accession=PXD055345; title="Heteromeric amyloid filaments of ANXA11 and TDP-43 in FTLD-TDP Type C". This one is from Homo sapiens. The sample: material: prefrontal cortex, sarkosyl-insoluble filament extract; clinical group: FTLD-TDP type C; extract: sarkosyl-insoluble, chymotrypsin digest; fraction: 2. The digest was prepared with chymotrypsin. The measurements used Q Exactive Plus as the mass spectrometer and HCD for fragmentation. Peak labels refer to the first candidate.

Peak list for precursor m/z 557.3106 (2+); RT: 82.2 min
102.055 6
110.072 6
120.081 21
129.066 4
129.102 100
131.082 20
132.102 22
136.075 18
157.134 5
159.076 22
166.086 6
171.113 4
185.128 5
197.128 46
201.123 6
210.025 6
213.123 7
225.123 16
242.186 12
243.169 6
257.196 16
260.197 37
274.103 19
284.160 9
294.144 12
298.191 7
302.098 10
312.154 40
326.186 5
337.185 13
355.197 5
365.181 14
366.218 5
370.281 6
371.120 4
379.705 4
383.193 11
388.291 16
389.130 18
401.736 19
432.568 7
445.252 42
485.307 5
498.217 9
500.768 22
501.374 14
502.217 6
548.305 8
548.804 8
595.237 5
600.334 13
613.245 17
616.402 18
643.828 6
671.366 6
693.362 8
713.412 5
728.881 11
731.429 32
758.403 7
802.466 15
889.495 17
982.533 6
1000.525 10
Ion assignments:
y1: 132.10
y2: 260.20
y3: 388.29
y4: 501.37
y5: 616.40
y6: 731.43
y6++: 366.22
y7: 802.47
y7++: 401.74
y8: 889.50
y8++: 445.25
b2: 225.12
b3: 312.15
b4: 383.19
b5: 498.22
b6: 613.25
y2-H2O: 242.19
y2-NH3: 243.17
y3-H2O: 370.28
y6-H2O: 713.41
b3-H2O: 294.14
b4-H2O: 365.18
b6-H2O: 595.24
a2: 197.13
a3: 284.16
a4: 355.20
p-H2O++: 548.31
int(SA-CO): 131.08
int(SA): 159.08
int(LS): 201.12
int(KK): 257.20
int(SAD): 274.10
int(ADD): 302.10
int(SADD): 389.13
int(DLKK): 485.31
p-H2O++ 13C: 548.80
Leading candidate: [Gln->pyro-Glu]-QLSADDLKKL (secure, 99%)
Intensity explained: 64% | Source protein: 2',3'-cyclic-nucleotide 3'-phosphodiesterase (CNP, P09543) | Position in protein: 168-177